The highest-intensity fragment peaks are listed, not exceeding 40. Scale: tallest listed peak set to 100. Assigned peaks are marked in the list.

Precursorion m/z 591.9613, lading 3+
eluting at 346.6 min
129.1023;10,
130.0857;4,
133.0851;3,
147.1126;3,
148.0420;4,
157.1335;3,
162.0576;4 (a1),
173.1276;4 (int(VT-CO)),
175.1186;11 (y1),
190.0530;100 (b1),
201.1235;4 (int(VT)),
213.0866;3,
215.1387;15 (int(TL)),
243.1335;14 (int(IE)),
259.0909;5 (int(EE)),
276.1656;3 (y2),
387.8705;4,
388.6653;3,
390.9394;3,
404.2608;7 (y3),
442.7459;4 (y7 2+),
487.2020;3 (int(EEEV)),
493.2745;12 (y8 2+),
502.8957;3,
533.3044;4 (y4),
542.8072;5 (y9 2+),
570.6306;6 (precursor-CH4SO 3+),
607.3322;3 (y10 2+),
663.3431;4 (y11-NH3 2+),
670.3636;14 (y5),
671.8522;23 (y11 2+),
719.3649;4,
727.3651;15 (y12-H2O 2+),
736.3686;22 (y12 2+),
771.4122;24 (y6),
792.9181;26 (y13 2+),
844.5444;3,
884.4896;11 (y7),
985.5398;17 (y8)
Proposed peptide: [Acetyl]-M[Oxidation]IEEEVTLTHEKTR
Confidence: 99%
PTMs: acetylation on the N-terminus and oxidation on M1; Precursor mass error: +0.3 ppm; Explained intensity: 88%; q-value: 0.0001; Protein match: Myb-like domain-containing protein (TRIADDRAFT_51630, B3RK55); Position in protein: 1-14; Neutral mass: 1772.862 Da; Residues the ladder does not order: none

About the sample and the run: The sample originates from Trichoplax sp. H2. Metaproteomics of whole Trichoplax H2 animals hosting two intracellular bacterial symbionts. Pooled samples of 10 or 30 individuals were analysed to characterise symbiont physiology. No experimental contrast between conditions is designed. Sample conditions: material: whole animals. Enzymatic digestion was performed using trypsin. Acquired on Q Exactive with HCD.